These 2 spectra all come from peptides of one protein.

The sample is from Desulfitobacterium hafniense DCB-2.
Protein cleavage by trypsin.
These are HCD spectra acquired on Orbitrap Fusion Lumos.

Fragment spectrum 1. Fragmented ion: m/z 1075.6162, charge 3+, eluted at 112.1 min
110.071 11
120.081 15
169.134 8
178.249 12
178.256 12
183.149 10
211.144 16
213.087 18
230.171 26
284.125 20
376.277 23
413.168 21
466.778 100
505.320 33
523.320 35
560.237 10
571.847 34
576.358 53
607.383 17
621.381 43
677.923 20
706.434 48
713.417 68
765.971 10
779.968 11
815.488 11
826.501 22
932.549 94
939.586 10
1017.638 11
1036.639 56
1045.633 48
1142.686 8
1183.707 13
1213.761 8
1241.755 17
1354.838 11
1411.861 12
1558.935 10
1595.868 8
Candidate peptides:
1. [TMT6plex]-TK[TMT6plex]EDIPVLGFAPDAEFPLIHAEK[TMT6plex]	0.99
Explained peaks: 376.277 y1, 505.320 y2, 576.358 y3, 713.417 y4, 826.501 y5, 939.586 y6, 1036.639 y7, 1183.707 y8, 1595.868 y12, 932.549 b4, 466.778 b4^2, 1045.633 b5, 523.320 b5^2, 1142.686 b6, 571.847 b6^2, 1241.755 b7, 621.381 b7^2, 1354.838 b8, 677.923 b8^2, 1411.861 b9, 706.434 b9^2, 1558.935 b10, 779.968 b10^2, 815.488 b11^2, 1017.638 a5, 1213.761 a7, 183.149 int(IP-28), 211.144 int(IP), 213.087 int(PD), 284.125 int(APD), 413.168 int(PDAE), 560.237 int(PDAEF), 110.071 imm. H, 120.081 imm. F, 230.171 intact tag

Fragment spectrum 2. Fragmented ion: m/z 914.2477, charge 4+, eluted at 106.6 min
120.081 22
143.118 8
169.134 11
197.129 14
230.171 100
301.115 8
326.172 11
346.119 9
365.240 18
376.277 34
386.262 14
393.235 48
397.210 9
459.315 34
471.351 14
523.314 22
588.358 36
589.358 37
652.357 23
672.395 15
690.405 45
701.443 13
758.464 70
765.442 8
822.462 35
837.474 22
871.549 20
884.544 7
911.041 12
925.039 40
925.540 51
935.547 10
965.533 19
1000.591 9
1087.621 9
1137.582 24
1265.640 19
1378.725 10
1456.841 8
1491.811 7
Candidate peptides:
1. [TMT6plex]-YPVTFQGDQILK[TMT6plex]PVEAC[Carbamidomethyl]GQEIGLEM[Oxidation]K[TMT6plex]	0.99
Explained peaks: 376.277 y1, 523.314 y2, 652.357 y3, 765.442 y4, 822.462 y5, 935.547 y6, 393.235 b1, 589.358 b3, 690.405 b4, 837.474 b5, 965.533 b6, 1137.582 b8, 1265.640 b9, 1378.725 b10, 1491.811 b11, 925.039 b12^2, 1087.621 b15^2, 459.315 y2-64, 588.358 y3-64, 701.443 y4-64, 758.464 y5-64, 871.549 y6-64, 1000.591 y7-64, 672.395 b4-18, 365.240 a1, 169.134 int(PV-28), 197.129 int(PV), 301.115 int(QGD), 326.172 int(PVE), 346.119 int(C[Carbamidomethyl]GQ), 397.210 int(PVEA), 471.351 int(LK[TMT6plex]), 120.081 imm. F, 230.171 intact tag, 925.540 b12^2 13C

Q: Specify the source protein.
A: Dipeptidase (Dhaf_2770, B8FX75).

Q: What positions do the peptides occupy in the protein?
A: TKEDIPVLGFAPDAEFPLIHAEK (164-186), YPVTFQGDQILKPVEACGQEIGLEMK (350-375).

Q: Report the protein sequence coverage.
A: 10% (49 of 467 residues).